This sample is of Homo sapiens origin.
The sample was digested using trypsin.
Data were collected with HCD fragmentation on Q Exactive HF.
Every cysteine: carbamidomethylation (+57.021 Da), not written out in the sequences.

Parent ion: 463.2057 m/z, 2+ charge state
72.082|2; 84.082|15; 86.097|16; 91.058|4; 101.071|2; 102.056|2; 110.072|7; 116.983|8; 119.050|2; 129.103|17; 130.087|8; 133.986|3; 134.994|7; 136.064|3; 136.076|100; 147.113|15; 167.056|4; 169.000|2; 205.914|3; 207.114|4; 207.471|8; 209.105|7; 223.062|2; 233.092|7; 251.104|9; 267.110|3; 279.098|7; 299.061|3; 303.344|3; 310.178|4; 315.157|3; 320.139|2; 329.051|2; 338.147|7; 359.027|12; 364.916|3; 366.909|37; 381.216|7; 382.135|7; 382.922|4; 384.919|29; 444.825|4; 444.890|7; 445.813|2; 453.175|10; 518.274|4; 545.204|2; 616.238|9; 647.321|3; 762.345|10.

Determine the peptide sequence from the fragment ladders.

The precursor, m/z 463.2057 with charge state 2+, has neutral mass 924.397 Da.

Series: y; read from: C-terminus; start: water plus a proton (19.018):
y1 147.113: +128.095 = K
y2 310.178: +163.065 = Y
y3 381.216: +71.038 = A
y4 518.274: +137.058 = H
y5 647.321: +129.047 = E
y6 762.345: +115.024 = D
What remains between the final y ion and the whole peptide (MH+)? 163.06 = Y

The b ladder begins at 1.007 (a proton) and is read from the N-terminus:
b2 279.098: +278.091 = a mass that would fit D + Y, or F + M, or M + M(+15.99)
b4 545.204: +266.106 = a mass that would fit E + H
b5 616.238: +71.034 = A
MH+ - H2O - last b ion: 291.16 = a mass that would fit K + Y

It matches YDEHAYK, which is 924.398 Da by calculation.

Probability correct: 99%
Assignments:
136.076,imm(Y)
129.103,y1-H2O
147.113,y1
84.082,imm(K-NH3)
453.175,int. DEHA
762.345,y6
251.104,a2
616.238,b5
130.087,y1-NH3
381.216,y3
279.098,b2
338.147,int. EHA
382.135,int. DEH
209.105,int. HA
110.072,imm(H)
310.178,y2
518.274,y4
647.321,y5
315.157,y5-H2O^2+
267.110,int. EH
102.056,imm(E)
545.204,b4
320.139,int. EHA-H2O